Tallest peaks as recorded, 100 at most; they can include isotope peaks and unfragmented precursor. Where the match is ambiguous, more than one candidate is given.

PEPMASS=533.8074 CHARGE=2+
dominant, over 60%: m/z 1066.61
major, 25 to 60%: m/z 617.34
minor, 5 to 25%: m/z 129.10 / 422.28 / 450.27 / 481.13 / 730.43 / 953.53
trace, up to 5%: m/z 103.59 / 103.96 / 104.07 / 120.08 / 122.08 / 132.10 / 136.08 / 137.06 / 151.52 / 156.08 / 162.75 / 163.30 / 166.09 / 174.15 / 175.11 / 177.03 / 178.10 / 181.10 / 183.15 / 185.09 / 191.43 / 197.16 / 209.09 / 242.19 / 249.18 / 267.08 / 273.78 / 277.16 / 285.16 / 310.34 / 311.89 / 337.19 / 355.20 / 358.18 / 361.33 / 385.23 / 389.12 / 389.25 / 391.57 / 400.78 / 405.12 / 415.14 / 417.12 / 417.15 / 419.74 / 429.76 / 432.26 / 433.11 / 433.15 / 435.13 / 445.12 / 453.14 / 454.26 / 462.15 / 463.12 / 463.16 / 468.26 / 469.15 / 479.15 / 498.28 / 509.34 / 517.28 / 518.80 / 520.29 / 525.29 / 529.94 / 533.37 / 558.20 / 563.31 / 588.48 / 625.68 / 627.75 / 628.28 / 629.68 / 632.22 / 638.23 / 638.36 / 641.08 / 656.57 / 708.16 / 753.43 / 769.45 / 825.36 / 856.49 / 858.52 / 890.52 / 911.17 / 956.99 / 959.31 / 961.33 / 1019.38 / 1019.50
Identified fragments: 1066.61 (p), 617.34 (y5), 450.27 (b4), 730.43 (y6), 422.28 (a4), 432.26 (b4-H2O), 337.19 (b3), 468.26 (b8(2+)), 429.76 (y7(2+)), 209.09 (b2), 858.52 (y7), 181.10 (a2), 389.25 (y3), 520.29 (y4), 525.29 (p-NH3(2+)), 132.10 (y1)
Possible identities:
- (pyro)-QPKLPMRTL | 0.99
Modified residues: cyclisation to pyroglutamate on the N-terminus
Taxon: Homo sapiens

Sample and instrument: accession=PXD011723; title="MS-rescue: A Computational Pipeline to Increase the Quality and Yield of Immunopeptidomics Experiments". Sample origin: Homo sapiens. No protease was used to prepare these peptides. Spectra were acquired on Orbitrap Fusion Lumos.